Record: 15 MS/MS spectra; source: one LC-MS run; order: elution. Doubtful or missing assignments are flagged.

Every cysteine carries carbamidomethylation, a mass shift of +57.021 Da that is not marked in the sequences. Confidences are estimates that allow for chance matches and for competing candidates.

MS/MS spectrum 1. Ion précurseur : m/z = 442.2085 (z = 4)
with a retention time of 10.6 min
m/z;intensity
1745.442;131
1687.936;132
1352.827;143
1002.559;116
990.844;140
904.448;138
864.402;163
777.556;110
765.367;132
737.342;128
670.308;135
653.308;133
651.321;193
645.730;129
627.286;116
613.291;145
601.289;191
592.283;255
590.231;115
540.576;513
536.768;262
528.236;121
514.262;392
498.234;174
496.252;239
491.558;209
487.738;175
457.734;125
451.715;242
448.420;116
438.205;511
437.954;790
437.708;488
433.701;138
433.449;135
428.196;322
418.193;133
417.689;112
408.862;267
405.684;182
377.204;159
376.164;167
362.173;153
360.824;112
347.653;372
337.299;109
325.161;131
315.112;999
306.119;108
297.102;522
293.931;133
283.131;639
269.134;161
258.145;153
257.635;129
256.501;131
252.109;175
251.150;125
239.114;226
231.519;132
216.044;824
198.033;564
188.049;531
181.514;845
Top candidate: unassigned

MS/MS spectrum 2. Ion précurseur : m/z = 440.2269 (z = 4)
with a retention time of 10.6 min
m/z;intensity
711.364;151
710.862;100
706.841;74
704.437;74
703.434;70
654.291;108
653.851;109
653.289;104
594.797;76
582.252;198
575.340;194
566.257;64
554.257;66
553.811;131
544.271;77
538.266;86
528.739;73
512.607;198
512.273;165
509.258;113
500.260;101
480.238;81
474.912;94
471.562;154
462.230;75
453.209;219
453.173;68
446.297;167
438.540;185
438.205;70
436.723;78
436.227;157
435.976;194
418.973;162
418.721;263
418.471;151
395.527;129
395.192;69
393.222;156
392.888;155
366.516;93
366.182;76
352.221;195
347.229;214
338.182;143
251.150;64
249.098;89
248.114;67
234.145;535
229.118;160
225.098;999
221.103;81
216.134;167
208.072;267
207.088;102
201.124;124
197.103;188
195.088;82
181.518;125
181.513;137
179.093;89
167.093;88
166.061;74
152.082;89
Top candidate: SHLDEAHQHKEVISK (0.95)
Peak labels: 197.10 a2 | 201.12 int(IS) | 207.09 b2-18 | 216.13 y2-18 | 225.10 b2 | 229.12 int(LD) | 234.15 y2 | 251.15 int(HL) | 338.18 b3 | 347.23 y3 | 352.22 y6^2 | 392.89 y10^3 | 393.22 y10^3 iso1 | 395.19 b10^3 | 418.47 y14^4 | 418.72 y14^4 iso1 | 418.97 y14^4 iso2 | 435.98 precursor-17^4 | 436.23 precursor-17^4 iso1 | 438.21 b11^3 | 446.30 y4 | 453.17 int(DEAH) | 453.21 b4 | 554.26 a5 | 575.34 y5 | 582.25 b5 | 653.29 b6 | 703.43 y6 | 710.86 y12^2 | 711.36 y12^2 iso1

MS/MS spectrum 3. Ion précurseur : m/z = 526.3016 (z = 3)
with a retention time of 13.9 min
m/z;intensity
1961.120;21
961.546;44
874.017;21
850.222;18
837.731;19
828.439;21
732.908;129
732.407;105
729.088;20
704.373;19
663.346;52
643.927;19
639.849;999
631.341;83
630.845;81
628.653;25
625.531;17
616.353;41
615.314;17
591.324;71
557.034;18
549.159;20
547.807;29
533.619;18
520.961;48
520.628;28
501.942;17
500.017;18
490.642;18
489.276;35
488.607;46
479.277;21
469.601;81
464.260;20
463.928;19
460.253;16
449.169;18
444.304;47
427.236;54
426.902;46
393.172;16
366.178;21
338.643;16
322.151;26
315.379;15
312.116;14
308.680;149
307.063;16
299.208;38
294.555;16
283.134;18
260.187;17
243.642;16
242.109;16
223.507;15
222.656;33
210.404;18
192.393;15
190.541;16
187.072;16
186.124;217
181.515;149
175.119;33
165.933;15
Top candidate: LGKPSHLLDGDRLR (0.98)
Peak labels: 175.12 y1 | 186.12 int(GK) | 222.66 y3^2 | 299.21 b3 | 308.68 y5^2 | 322.15 int(PSH) | 426.90 y11^3 | 427.24 y11^3 iso1 | 444.30 y3 | 469.60 y12^3 | 479.28 y8^2 | 488.61 y13^3 | 520.63 precursor-17^3 | 520.96 precursor-17^3 iso1 | 547.81 y9^2 | 591.32 y10^2 | 616.35 y5 | 630.85 y11-18^2 | 631.34 y11-17^2 | 639.85 y11^2 | 663.35 int(PSHLLD) | 732.41 y13^2 | 732.91 y13^2 iso1 | 961.55 b9

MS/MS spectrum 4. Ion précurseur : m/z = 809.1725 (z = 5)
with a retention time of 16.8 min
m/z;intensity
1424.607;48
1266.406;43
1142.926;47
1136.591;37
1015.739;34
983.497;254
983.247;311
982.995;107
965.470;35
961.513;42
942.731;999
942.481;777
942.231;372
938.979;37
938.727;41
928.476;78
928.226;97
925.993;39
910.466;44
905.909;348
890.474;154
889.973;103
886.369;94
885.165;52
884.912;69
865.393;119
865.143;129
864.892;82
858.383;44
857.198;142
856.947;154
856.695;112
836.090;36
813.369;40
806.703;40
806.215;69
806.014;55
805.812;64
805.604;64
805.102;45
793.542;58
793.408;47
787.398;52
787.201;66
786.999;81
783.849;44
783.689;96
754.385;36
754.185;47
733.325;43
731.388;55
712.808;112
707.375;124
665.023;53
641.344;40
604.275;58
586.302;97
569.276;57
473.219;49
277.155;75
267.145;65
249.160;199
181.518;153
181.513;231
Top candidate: none found

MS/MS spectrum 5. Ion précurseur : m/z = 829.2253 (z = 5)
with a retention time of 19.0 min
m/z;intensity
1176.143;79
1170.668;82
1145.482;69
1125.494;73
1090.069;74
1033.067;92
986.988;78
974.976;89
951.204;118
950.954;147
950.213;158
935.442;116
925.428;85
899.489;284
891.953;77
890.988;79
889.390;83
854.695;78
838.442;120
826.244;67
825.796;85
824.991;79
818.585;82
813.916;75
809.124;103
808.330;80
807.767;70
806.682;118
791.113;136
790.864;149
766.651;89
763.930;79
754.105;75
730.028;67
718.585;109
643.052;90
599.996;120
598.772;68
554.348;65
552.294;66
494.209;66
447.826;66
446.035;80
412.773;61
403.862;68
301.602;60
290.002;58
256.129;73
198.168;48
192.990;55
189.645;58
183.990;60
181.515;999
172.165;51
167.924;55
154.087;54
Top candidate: no reliable match

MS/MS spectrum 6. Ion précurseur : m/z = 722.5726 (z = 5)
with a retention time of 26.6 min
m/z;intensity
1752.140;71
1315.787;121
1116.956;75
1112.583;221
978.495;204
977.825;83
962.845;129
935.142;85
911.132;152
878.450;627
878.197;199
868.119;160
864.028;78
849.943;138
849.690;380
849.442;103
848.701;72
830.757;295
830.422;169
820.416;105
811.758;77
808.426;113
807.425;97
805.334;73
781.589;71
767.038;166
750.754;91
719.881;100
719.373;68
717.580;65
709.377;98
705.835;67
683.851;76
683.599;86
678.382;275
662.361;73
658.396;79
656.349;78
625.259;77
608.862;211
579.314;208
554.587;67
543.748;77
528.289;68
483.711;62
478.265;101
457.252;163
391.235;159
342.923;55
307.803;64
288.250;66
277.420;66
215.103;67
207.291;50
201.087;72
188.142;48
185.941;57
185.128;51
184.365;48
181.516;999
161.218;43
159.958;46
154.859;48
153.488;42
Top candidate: no reliable match

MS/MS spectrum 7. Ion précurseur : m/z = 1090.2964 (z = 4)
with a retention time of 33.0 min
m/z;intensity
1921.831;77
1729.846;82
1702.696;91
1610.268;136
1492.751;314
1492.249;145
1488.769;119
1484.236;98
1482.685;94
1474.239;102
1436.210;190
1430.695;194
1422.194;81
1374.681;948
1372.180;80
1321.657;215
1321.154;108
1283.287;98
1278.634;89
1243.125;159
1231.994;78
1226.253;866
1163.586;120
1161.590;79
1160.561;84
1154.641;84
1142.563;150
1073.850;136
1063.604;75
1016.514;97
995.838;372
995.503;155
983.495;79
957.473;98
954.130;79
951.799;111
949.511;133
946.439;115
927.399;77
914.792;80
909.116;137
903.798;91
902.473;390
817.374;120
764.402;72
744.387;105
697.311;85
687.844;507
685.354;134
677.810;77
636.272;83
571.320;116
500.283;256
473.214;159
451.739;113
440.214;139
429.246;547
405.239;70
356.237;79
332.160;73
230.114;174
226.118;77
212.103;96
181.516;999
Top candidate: HSHHRASRHHGSPAQLSSLWGSTENLIASLSLSEQQQQR (0.60)
Peak labels: 687.84 y12^2 | 744.39 y13^2 | 995.50 b27^3 | 995.84 b27^3 iso1 | 1016.51 y8 | 1374.68 y12 | 1436.21 b26^2 | 1484.24 b27-17^2 | 1492.75 b27^2

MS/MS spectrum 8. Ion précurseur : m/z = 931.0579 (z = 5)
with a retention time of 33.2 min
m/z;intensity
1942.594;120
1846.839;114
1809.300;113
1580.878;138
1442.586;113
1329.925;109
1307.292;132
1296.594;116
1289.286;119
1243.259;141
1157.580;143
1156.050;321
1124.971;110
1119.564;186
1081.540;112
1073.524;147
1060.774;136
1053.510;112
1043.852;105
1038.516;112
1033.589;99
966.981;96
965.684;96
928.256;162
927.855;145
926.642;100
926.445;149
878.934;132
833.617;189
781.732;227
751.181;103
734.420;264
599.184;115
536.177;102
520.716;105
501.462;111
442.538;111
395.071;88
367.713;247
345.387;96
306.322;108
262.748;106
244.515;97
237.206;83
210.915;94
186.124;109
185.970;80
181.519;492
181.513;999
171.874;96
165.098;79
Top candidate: none found

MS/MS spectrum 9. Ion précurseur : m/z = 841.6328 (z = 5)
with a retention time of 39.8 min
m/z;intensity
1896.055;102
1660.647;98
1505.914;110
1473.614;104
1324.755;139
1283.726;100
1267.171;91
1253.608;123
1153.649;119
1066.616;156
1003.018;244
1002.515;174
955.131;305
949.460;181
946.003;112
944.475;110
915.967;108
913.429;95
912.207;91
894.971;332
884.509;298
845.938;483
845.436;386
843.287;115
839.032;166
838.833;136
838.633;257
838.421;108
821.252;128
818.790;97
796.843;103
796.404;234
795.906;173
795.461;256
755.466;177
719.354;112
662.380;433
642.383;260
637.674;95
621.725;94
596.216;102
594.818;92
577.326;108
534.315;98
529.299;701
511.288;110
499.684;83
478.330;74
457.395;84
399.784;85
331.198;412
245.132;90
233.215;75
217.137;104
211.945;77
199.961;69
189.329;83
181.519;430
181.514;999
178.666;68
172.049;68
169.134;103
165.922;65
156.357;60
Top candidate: unassigned

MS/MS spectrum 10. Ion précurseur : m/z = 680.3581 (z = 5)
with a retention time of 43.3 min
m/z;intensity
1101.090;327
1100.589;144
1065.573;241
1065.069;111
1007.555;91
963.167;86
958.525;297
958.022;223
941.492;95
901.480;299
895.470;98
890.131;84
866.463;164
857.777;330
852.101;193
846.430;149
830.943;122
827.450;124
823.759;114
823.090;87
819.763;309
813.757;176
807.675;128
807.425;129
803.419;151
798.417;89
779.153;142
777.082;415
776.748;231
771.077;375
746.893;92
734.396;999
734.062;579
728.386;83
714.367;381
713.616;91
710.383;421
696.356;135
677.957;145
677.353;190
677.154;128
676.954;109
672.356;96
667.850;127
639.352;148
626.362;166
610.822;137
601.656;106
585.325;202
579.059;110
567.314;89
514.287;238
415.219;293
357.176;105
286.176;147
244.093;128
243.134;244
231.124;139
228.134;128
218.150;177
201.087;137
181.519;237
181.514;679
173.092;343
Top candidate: none found

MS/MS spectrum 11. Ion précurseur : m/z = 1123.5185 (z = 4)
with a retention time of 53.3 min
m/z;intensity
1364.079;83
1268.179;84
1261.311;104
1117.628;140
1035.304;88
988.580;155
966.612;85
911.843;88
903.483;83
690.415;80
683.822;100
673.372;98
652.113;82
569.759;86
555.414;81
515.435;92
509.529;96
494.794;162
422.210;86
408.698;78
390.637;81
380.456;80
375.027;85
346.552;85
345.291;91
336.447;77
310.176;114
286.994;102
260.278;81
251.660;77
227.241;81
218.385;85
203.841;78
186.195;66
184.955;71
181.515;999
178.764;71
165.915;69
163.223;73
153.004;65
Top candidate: no confident match

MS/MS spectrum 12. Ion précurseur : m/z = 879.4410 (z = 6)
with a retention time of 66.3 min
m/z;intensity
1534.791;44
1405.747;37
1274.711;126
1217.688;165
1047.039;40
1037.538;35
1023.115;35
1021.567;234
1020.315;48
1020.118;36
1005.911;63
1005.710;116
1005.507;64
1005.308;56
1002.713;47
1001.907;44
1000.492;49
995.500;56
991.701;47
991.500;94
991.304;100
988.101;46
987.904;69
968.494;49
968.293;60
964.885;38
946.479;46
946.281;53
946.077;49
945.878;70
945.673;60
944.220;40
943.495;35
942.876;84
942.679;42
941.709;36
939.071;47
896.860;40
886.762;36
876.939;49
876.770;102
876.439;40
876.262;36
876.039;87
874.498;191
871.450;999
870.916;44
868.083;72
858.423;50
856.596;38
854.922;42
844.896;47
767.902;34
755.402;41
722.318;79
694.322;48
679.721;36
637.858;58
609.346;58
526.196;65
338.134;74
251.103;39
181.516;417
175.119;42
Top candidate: unidentified

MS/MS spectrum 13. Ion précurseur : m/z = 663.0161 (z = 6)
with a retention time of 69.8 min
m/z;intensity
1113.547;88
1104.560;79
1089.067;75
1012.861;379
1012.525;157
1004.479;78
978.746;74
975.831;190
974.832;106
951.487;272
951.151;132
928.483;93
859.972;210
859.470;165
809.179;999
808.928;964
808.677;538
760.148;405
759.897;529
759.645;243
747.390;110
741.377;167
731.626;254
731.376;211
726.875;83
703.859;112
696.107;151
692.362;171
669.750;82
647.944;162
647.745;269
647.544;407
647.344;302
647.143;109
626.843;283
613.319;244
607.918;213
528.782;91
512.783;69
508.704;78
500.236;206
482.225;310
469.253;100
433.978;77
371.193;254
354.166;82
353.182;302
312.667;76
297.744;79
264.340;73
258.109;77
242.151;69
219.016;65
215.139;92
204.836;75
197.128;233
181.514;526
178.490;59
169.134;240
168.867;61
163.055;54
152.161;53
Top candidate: unknown

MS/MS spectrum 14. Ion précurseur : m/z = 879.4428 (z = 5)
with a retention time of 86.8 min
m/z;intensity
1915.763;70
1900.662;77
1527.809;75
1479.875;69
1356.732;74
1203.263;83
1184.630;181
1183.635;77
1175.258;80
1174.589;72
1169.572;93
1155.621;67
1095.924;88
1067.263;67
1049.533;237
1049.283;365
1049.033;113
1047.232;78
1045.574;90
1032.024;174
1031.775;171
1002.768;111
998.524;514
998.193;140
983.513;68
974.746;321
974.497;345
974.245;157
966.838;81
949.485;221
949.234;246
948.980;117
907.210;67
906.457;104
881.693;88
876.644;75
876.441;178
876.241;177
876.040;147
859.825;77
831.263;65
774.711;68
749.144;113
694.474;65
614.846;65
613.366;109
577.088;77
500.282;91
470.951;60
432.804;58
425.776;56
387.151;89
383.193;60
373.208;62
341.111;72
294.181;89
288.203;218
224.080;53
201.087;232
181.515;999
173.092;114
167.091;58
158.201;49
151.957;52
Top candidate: AEADLTGLTPGHPYPWEEDFDLLGDKVKEVTDQLLPDLR (0.60)
Peak labels: 173.09 a2 | 201.09 b2 | 288.20 y2 | 387.15 b4 | 500.28 y4 | 613.37 y5 | 876.04 precursor-17^5 | 876.24 precursor-17^5 iso1 | 876.44 precursor-17^5 iso2 | 876.64 precursor-17^5 iso3 | 1174.59 y30^3

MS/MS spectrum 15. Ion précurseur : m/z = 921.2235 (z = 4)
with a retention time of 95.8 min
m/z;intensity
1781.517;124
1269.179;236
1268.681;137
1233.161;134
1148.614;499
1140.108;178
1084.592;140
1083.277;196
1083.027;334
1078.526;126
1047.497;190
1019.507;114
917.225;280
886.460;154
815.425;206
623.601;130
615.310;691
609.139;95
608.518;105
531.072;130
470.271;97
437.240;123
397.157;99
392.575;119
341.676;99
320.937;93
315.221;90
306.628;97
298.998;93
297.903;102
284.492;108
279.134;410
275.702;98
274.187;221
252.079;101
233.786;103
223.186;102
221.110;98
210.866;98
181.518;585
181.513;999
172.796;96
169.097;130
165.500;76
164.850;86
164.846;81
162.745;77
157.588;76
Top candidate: CRDLDFVGLVMLLLVAHLTEPAATCASLPEDVR (0.60)
Peak labels: 274.19 y2 | 615.31 y5 | 815.43 y7 | 886.46 y8 | 1140.11 b20-17^2 | 1148.61 b20^2

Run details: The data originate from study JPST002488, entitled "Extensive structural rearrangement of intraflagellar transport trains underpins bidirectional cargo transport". Species of origin: Chlamydomonas reinhardtii. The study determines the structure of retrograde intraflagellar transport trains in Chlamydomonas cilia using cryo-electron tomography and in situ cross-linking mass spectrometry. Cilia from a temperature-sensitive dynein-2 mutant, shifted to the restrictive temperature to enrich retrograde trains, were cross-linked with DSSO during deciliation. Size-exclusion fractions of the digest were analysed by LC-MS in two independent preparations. Sample details: strain: CC-4422 (dhc1b-3, mt+); genotype: dhc1b-3 temperature-sensitive dynein-2 heavy chain mutant; material: cilia; treatment: 34 °C for 10 hours, in situ DSSO cross-linking; medium: Tris-acetate-phosphate (TAP); extract: DSSO cross-linked peptides, size exclusion chromatography fraction; fraction: SEC B2. Proteins were cut into peptides with trypsin. Mass spectrometer used: Orbitrap Eclipse.